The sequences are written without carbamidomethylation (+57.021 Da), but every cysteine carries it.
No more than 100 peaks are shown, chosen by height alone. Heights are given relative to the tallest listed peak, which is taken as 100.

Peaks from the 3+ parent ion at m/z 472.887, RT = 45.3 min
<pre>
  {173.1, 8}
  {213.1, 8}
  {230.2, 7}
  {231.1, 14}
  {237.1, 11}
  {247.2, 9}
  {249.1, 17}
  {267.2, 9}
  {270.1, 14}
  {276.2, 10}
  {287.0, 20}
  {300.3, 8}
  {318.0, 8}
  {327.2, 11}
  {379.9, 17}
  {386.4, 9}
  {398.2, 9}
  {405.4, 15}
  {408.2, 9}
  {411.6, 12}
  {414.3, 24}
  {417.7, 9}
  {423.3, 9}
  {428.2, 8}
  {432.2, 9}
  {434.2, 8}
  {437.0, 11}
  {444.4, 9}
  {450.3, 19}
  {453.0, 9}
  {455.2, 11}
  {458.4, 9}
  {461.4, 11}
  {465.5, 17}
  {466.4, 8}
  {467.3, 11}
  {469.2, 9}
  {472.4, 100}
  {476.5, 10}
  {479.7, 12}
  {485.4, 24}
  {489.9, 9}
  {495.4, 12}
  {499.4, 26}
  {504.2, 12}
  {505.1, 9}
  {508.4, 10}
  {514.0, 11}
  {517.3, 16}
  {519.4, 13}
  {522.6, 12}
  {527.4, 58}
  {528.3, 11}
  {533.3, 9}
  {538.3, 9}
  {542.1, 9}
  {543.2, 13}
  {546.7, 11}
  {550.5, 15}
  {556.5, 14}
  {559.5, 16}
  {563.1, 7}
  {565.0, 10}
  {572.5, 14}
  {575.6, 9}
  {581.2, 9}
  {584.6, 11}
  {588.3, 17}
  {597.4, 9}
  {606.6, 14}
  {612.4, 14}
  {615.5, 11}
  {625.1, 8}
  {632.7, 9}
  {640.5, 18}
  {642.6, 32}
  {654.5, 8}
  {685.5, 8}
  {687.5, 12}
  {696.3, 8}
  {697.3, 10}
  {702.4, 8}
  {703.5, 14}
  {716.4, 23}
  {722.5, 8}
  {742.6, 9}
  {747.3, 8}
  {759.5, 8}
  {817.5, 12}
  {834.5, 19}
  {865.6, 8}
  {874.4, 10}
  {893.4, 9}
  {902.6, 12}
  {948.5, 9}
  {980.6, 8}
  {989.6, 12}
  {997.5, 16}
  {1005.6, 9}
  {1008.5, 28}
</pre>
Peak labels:
| m/z | ion |
|---|---|
| 231.1 | y2-H2O |
| 249.1 | y2 |
| 276.2 | b2 |
| 417.7 | b7^2 |
| 499.4 | b8^2 |
| 517.3 | b4 |
| 556.5 | b10^2 |
| 588.3 | b5 |
| 642.6 | b12^2 |
| 703.5 | b6 |
| 834.5 | b7 |
| 997.5 | b8 |
Candidate: FKKLADMYGGGDD
Estimated probability: 99%
PTMs: none | Monoisotopic mass: 1415.6391 Da | Matched intensity: 15% | Cleavages seen: 9 of 12 | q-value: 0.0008 | Protein: Cadherin-2 (CDH2, A0A6J0UV58) | Protein's organism: Pogona vitticeps | Measured neutral mass: 1415.639 Da | Order not fixed by the main ion series: F1-K2, K3-L4

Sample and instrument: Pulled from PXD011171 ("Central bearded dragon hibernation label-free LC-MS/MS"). Biological source: Pogona vitticeps. Proteolytic enzyme: trypsin. Recorded on Orbitrap Fusion Lumos. Fragment tolerance: 0.5 m/z.